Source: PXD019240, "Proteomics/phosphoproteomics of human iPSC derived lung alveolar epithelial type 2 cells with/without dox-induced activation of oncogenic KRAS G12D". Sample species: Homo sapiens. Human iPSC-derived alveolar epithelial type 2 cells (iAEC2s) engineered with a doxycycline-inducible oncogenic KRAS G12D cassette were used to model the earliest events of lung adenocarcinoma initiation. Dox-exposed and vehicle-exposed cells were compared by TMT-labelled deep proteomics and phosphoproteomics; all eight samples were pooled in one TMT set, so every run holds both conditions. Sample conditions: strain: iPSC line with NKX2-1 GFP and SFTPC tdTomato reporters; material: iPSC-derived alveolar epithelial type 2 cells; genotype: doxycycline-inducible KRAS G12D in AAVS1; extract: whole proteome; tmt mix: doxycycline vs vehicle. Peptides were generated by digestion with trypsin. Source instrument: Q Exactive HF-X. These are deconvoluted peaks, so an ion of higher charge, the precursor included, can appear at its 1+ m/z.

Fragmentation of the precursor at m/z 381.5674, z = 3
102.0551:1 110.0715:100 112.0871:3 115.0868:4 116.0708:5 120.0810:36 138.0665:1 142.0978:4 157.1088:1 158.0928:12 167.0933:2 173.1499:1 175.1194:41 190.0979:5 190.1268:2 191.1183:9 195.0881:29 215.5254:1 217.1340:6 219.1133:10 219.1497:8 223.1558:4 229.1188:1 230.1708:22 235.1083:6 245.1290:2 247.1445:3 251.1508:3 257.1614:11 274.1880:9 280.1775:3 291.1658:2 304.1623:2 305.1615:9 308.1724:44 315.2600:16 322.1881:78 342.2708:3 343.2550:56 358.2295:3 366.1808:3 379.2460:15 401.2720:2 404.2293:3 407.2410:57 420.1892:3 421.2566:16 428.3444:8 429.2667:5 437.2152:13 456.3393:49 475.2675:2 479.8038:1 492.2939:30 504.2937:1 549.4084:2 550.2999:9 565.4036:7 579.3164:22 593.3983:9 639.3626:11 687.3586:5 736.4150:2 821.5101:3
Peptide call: (tmt)-LLHIDFR
Match confidence: confident, 99%
Modified residues: a TMT 6/10/11-plex tag on the N-terminus
Formula: C51[13C]4H88N13[15N]O12
Calculated mass: 1141.6811 Da
Share of listed intensity explained: 60%
Cleavages seen: 6 of 6
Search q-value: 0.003
Protein: FYVE, RhoGEF and PH domain-containing protein 6 (FGD6, Q6ZV73)
Observed mass: 1141.680 Da
Order not fixed by the main ion series: none
Fragment ions: 110.07 is imm. H, 112.09 is imm. R-17, 120.08 is imm. F, 157.11 is y1-18, 158.09 is y1-17, 175.12 is y1, 219.11 is y3^2+, 223.16 is LH-28 internal, 229.12 is ID internal, 230.17 is whole tag, 251.15 is LH internal, 305.16 is y2-17, 315.26 is a1, 322.19 is y2, 343.26 is b1, 366.18 is HID internal, 420.19 is y3-17, 428.34 is a2, 437.22 is y3, 456.34 is b2, 550.30 is y4, 565.40 is a3, 593.40 is b3, 687.36 is y5, 821.51 is b5